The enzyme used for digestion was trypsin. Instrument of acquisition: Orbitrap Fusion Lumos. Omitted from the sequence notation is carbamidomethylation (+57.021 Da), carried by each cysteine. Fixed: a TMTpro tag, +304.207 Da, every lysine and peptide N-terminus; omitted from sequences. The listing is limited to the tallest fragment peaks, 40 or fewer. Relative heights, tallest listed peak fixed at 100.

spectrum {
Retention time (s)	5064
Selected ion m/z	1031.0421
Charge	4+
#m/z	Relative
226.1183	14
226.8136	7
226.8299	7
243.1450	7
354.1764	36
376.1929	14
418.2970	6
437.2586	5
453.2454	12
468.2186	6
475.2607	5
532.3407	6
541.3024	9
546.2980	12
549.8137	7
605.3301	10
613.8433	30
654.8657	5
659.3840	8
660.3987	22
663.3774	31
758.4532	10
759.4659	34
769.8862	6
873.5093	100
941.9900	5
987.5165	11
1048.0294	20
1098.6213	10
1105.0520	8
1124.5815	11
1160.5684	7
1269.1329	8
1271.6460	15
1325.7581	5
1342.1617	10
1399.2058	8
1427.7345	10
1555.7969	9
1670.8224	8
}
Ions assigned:
226.1183	internal PQ
354.1764	internal PQQ
376.1929	y3
418.2970	b1
453.2454	internal PQQV
468.2186	internal NPQQ
475.2607	y4
532.3407	b2
546.2980	y5
659.3840	y6
660.3987	b3
758.4532	y7
759.4659	b4
769.8862	y14-NH3^2+
873.5093	b5
941.9900	y17^2+
987.5165	y9
1048.0294	y19^2+
1098.6213	b7
1105.0520	y20^2+
1124.5815	y10
1160.5684	y21-NH3^2+
1271.6460	y11
1325.7581	b9
1342.1617	y24^2+
1427.7345	y13
1555.7969	y14
1670.8224	y15
Likeliest peptide: LNQVNPQQVIFAQQNPDVIDQGVFHNDVIAVSNR
How sure: near certain
Other possibilities: none
Modifications: only the fixed ones | Chemical formula: C175[13C]7H287N51[15N]2O56 | Theoretical neutral mass: 4120.1415 Da | Intensity explained: 76% | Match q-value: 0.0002